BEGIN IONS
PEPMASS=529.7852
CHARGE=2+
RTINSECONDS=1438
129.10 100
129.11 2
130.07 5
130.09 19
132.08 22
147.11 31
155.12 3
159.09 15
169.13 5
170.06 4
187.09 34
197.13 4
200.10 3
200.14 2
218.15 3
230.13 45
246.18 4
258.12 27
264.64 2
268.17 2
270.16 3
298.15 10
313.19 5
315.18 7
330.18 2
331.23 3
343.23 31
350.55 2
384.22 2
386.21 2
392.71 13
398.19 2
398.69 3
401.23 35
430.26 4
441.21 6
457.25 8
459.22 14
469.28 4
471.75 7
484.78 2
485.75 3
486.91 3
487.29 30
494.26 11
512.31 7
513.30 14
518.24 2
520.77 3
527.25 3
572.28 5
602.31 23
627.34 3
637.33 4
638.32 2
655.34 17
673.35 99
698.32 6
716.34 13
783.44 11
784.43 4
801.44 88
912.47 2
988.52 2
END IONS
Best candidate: AWKADGSPVK
Estimated confidence: high
PTMs: none
Precursor mass error: +0.2 ppm
Bond coverage: 9 of 9
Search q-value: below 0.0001
Peak annotations: {"129.10": "y1-H2O", "673.35": "y7", "801.44": "y8", "230.13": "a2", "401.23": "y8^2", "147.11": "y1", "343.23": "y3", "487.29": "y5", "258.12": "b2", "602.31": "y6", "130.09": "y1-NH3", "655.34": "y7-H2O", "159.09": "imm(W)", "716.34": "b7", "392.71": "y8-NH3^2", "783.44": "y8-H2O", "494.26": "y9^2", "457.25": "b4", "315.18": "internal-WK", "698.32": "b7-H2O", "572.28": "b5", "169.13": "internal-PV-CO", "469.28": "y5-H2O", "246.18": "y2", "430.26": "y4", "197.13": "internal-PV", "784.43": "y8-NH3", "485.75": "y9-NH3^2", "520.77": "prec-H2O^2", "200.14": "internal-KA", "398.19": "b8-H2O^2", "386.21": "b3"}

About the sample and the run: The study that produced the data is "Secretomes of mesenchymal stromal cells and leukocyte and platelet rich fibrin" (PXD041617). Derived from Homo sapiens. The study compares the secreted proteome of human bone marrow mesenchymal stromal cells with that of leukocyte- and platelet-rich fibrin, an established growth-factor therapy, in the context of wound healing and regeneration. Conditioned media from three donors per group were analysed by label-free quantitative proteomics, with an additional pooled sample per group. Experimental condition: material: L-PRF conditioned medium; extract: conditioned medium, 3 kDa ultrafiltration. Digestion: trypsin. The fragmentation method was HCD, and the measurements were made on LTQ Orbitrap Elite.